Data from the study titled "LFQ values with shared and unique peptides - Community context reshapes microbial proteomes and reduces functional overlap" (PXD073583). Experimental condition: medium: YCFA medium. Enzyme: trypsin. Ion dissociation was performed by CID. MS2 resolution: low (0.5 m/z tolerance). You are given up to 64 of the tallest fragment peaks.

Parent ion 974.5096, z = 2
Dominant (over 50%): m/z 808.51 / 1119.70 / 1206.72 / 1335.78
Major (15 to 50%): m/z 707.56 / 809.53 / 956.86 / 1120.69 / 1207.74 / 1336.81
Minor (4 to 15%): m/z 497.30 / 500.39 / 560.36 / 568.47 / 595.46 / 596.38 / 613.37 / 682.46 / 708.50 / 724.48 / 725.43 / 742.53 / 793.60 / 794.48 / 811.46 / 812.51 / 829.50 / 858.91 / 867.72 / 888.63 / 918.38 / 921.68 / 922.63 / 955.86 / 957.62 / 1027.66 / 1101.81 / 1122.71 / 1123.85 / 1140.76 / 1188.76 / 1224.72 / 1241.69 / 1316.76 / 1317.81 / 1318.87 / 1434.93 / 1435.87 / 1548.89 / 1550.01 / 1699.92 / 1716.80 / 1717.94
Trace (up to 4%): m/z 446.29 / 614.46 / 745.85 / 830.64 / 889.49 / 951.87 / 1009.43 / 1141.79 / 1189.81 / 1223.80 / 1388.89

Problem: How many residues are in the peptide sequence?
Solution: Length: 18 residues.

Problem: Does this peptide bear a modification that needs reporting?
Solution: None to report.

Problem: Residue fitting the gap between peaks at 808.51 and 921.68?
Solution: The two peaks differ by 113.17; this matches leucine or isoleucine (L/I), residue mass 113.08.

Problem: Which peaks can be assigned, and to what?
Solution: 1119.70 y10, 1206.72 y11, 1335.78 y12, 808.51 y7, 1120.69 y10 isotope, 1336.81 y12 isotope, 1207.74 y11 isotope, 707.56 y6, 809.53 y7 isotope, 1434.93 y13, 596.38 b6-NH3, 921.68 y8, 829.50 b8, 1140.76 b11, 867.72 y16++, 560.36 y5, 1548.89 y14, 742.53 b7, 1317.81 y12-H2O, 1435.87 y13 isotope, 613.37 b6, 724.48 b7-H2O, 811.46 b8-H2O, 708.50 y6 isotope, 1122.71 b11-H2O, 595.46 b6-H2O, 1241.69 b12, 1318.87 y12-H2O isotope, 1550.01 y14 isotope, 1123.85 b11-H2O isotope, 497.30 b5-NH3, 922.63 y8 isotope, 1699.92 b16-NH3, 1101.81 y10-H2O, 1188.76 y11-H2O, 1027.66 b10, 1224.72 b12-NH3, 1223.80 b12-H2O, 1388.89 b13, 1141.79 b11 isotope, 1189.81 y11-H2O isotope, 446.29 y4, 614.46 b6 isotope, 830.64 b8 isotope

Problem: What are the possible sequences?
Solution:
* ITGQNVESPTLTFNTIGR (prob. 99%)